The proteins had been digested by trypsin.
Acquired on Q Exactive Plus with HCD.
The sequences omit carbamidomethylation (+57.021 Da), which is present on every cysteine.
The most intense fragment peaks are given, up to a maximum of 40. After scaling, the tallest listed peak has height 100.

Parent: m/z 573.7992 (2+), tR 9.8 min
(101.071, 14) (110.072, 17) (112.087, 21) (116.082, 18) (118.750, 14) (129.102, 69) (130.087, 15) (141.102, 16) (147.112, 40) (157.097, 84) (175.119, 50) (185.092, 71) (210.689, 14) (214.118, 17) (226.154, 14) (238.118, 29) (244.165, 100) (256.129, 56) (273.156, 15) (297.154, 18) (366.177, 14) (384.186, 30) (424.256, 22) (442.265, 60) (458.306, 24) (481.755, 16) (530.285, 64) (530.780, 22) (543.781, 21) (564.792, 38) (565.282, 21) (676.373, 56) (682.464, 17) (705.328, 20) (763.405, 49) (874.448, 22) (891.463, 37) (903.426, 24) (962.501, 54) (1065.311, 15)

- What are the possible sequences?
  SPAQSPHPTPK
Posterior probability: 0.99

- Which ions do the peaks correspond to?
  Imm-Q	101.071
Imm-H	110.072
y1-H2O	129.102
y1-NH3	130.087
y1	147.112
a2	157.097
b2	185.092
y2-H2O	226.154
b3-H2O	238.118
y2	244.165
b3	256.129
int. PAQ	297.154
b4-H2O	366.177
b4	384.186
y4-H2O	424.256
y4	442.265
y9^2+	481.755
y10^2+	530.285
p-H2O^2+	564.792
p-NH3^2+	565.282
y6	676.373
b7	705.328
y7	763.405
y8	891.463
b9	903.426
y9	962.501

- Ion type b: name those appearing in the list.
  b2, b3, b4, b7 and b9.